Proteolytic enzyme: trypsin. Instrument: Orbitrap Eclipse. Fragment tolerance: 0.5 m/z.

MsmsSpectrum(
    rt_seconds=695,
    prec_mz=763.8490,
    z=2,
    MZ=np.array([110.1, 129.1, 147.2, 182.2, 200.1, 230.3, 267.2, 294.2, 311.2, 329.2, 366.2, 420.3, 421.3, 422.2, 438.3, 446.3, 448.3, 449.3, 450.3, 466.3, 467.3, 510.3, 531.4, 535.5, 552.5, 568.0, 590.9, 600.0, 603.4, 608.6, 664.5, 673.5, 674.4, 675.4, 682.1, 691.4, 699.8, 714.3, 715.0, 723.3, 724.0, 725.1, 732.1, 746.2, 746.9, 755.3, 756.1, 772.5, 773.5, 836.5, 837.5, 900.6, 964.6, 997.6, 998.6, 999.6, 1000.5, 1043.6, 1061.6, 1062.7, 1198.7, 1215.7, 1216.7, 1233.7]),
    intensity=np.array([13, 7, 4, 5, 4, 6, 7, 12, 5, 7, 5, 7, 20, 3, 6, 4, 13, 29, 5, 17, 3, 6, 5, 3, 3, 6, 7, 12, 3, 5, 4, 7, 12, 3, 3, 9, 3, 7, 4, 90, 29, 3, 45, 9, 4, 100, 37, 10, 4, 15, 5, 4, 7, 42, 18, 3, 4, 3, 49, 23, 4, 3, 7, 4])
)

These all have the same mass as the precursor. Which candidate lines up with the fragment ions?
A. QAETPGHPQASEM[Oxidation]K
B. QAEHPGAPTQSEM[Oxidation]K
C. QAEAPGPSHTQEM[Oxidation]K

Candidate B: QAEHPGAPTQSEM[Oxidation]K. Matching the b and y ions to the spectrum gives 12 for A, 17 for B and 11 for C.

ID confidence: very strong
Identified fragments:
immonium H: 110.1
y1-H2O: 129.1
y1: 147.2
b2-H2O: 182.2
b2: 200.1
y2: 294.2
b3-H2O: 311.2
b3: 329.2
a4: 438.3
b4-H2O: 448.3
b4-NH3: 449.3
b4-NH3 13C: 450.3
b4: 466.3
b4 13C: 467.3
y4: 510.3
y10²⁺: 531.4
a5: 535.5
y11²⁺: 600.0
b6-NH3: 603.4
y12²⁺: 664.5
b7-H2O: 673.5
b7-NH3: 674.4
b7-NH3 13C: 675.4
b7: 691.4
parent-H2O²⁺: 755.3
y7: 836.5
y7 13C: 837.5
y9: 964.6
b10-NH3: 1000.5
y10-H2O: 1043.6
y10: 1061.6
y10 13C: 1062.7
y11: 1198.7
b12-H2O: 1215.7
b12-NH3: 1216.7
b12: 1233.7